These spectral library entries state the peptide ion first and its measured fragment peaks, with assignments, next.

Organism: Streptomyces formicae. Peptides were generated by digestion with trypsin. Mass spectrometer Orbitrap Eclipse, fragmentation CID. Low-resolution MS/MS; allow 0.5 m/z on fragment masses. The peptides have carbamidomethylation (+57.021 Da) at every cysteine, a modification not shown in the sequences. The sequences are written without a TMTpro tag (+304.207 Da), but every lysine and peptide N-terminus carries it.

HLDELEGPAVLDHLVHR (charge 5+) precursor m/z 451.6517
187.08 1
297.20 3
297.60 1
330.19 10
330.68 5
331.14 6
331.69 3
335.72 4
347.97 5
360.82 1
366.85 4
367.39 2
386.27 50 y10³⁺
386.73 32
388.20 2
388.70 10 y6²⁺
389.21 4
393.14 2
393.60 2
395.23 2
396.09 6
399.20 12
399.62 8
400.22 14 b4²⁺
400.76 4
405.34 48 y11³⁺
406.03 7
416.82 4
422.88 7
423.24 4
434.23 4
436.25 7
436.76 4
442.72 6
443.30 9
444.46 4
445.22 31 y7²⁺
445.78 10
456.80 14 b5²⁺
457.37 9
494.80 49 y8²⁺
495.28 25
495.74 8
512.19 1
520.64 1
521.27 29 b6²⁺ or y9-H2O²⁺
521.95 16
530.29 34 y9²⁺
530.95 29
540.83 16
541.34 5
541.86 2
549.30 3
549.82 100 b7²⁺
550.48 46
564.55 3
577.76 1
578.88 16 y10²⁺
579.45 7
579.96 2
598.38 2
607.36 11 y11²⁺
607.85 7
608.41 3
620.33 1
624.82 7
625.39 3
625.92 1
633.86 30 b9²⁺
634.51 21
674.21 1
683.30 3
683.83 3
Estimated probability: 0.99

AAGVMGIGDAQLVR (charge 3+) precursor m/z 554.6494
175.09 4 y1
230.00 1
272.12 2
274.16 13 y2
275.18 2
288.14 1
293.67 1
350.23 2
367.62 3
385.35 2
387.27 6 y3
388.20 2 y3 isotope
396.20 20 b6²⁺
396.80 3
436.25 4 y8²⁺
438.70 4
451.32 16
452.15 9
452.70 35 b7²⁺
453.27 11
464.76 6 y9²⁺
465.26 4
465.92 3
473.34 3
480.62 3
481.27 19 b8²⁺
481.76 3
483.64 3
492.14 2
492.80 3
494.23 3
494.81 6
495.43 3
497.17 3
513.88 9
515.35 7 y4
519.88 100
528.45 8
530.24 7
534.01 5
536.87 7
540.27 7
541.23 4
542.66 9
543.65 4
545.26 5
545.78 19
546.39 4
548.67 6
564.43 7
565.37 4
574.21 4
574.70 4
586.33 4 y5
602.29 1
603.37 10 b4
604.31 2 b4 isotope
605.20 1
605.79 9
606.29 5
606.80 4
607.27 1
635.36 1
638.27 4
642.22 1
643.74 2
644.32 1
660.86 1
688.30 2
694.23 1
694.91 36 b12²⁺
695.42 15
696.33 2
700.45 2
701.40 10 y6
702.37 2 y6 isotope
729.34 9
729.85 4
731.39 1
733.22 2
734.37 6 b5
735.58 4
740.28 1
744.38 27 b13²⁺
744.93 14
745.36 2
754.45 2
758.39 41 y7
759.30 10 y7 isotope
759.71 2
790.37 2
791.43 23 b6
792.32 4 b6 isotope
837.38 1
904.40 1
928.40 3
928.75 1
936.45 1
951.38 1
963.43 2
Estimated probability: 0.99

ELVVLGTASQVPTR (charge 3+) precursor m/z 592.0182
276.17 3 y2
372.89 6
373.23 76 y3
374.15 23 y3 isotope
421.73 3
429.74 13
430.22 18 y8²⁺
430.71 4
445.19 3
449.23 4
449.71 14
450.23 14
450.74 8
451.39 7
452.32 3
458.30 10
458.85 13 y9²⁺
472.27 33 y4
473.28 14 y4 isotope
478.26 7
487.42 5
495.30 3
498.17 3
499.80 7
506.28 13 y10-H2O²⁺
506.79 12
508.80 14
509.28 15 b7²⁺
527.76 12
531.82 10
535.26 60 b8-H2O²⁺
535.92 80
543.39 39
544.30 17
544.92 27
551.94 36
552.33 22
557.33 10
571.47 10
574.13 16
578.84 9 b9-H2O²⁺
580.26 43
580.72 33
583.30 22 y5-NH3
600.34 14 y5
601.30 7 y5 isotope
606.30 4
607.22 7
608.32 2
638.94 3
642.90 5
643.37 8
644.56 3
646.36 17 b3
647.31 8 b3 isotope
651.86 11 b10²⁺
652.41 20
663.31 3
687.37 35 y6
688.39 23
689.40 4
692.40 5
692.96 12
701.37 42
701.89 100 b11²⁺
702.43 29
711.42 2
712.31 4
745.52 34 b4
746.48 20 b4 isotope
747.36 3
749.32 4
750.28 7
758.15 3
758.48 4 y7
759.34 5
774.24 2
800.71 3
808.37 2
808.76 3
809.37 5
810.01 3
810.38 4
810.91 6
813.46 4
842.42 4
858.50 12 b5
859.58 15 y8
860.49 5 y8 isotope
898.45 22
899.45 18
900.39 4
916.50 8 y9
917.34 6
917.73 4
926.59 7
1011.55 7
1012.54 4
1013.65 3
1028.58 3
Estimated probability: 0.99

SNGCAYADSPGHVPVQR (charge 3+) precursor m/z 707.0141
323.17 4
352.17 10
353.25 8
397.60 5
445.18 16 y8²⁺
445.51 9
445.98 8
477.24 4
479.22 6
479.75 5
480.33 8
487.70 4
488.72 26 y9²⁺
489.27 22
499.29 68 y4
500.26 19 y4 isotope
514.71 5
515.13 5
535.30 5 a3
561.14 5
563.83 4
568.67 4
576.46 5
593.18 4
598.36 21 y5
599.33 39
637.35 10
652.54 11
662.28 12
671.43 90
671.87 29
672.40 24
675.71 16
676.33 17
679.41 11
680.14 17
680.71 9
687.96 11
688.52 11
689.43 100
690.63 11
693.91 9
695.31 20 a4
695.79 12
698.27 42
698.91 14 y13²⁺
700.85 6
701.34 6
723.25 5 b4
725.32 9
736.13 4
743.54 5
747.29 6
747.80 13
761.24 12
761.73 32 b12²⁺
762.39 5
792.34 5 y7
794.34 25 b5
795.43 6 b5 isotope
796.43 4
797.30 4
810.86 26 b13²⁺
811.39 39
811.86 15
889.50 23 y8
890.45 13 y8 isotope
891.59 5
909.37 5
948.36 4
957.41 5 b6
958.36 4
959.45 6 y9-NH3
972.51 5
973.41 10 b16²⁺
974.00 10
976.66 6 y9
979.36 7
979.82 10
980.41 26
981.02 7
981.43 15
981.88 17
982.42 7
982.91 31
983.53 6
1028.48 6 b7
1091.46 12 y10
1092.44 8 y10 isotope
1143.48 18 b8
1144.47 21
1162.50 6 y11
1230.40 11
1231.51 6
1253.67 7
1255.61 4
1256.55 8
1257.55 9
1258.68 9
1259.64 13
Estimated probability: 0.99